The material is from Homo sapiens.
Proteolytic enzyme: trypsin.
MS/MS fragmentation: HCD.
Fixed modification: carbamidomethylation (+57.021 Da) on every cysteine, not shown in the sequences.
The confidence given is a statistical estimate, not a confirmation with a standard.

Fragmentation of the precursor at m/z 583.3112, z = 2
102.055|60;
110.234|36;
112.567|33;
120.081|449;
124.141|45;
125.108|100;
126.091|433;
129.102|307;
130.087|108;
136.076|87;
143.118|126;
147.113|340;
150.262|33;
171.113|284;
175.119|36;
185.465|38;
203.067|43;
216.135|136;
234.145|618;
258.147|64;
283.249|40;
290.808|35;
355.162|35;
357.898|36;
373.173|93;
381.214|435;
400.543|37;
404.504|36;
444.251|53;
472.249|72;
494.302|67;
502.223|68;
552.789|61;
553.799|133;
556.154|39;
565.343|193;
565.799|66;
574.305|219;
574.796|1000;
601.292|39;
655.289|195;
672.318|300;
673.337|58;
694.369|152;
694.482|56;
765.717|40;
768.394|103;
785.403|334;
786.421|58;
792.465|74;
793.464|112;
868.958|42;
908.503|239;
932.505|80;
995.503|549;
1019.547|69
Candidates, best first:
1. (ac)-KSDVEAIFSK [0.99]
Calculated mass: 1164.6027 Da | Precursor mass error: +4.5 ppm | Explained intensity: 72% | Cleavages seen: 9 of 9 | Order taken from the database: none
Marked peaks:
102.06	E immonium
120.08	F immonium
129.10	y1-H2O
130.09	y1-NH3
143.12	a1
147.11	y1
171.11	b1
203.07	int. SD
216.14	y2-H2O
234.15	y2
258.15	b2
355.16	b3-H2O
373.17	b3
381.21	y3
472.25	b4
494.30	y4
565.34	y5
574.31	parent-H2O^2
574.80	parent-NH3^2
601.29	b5
655.29	b6-NH3
672.32	b6
694.37	y6
785.40	b7
995.50	y9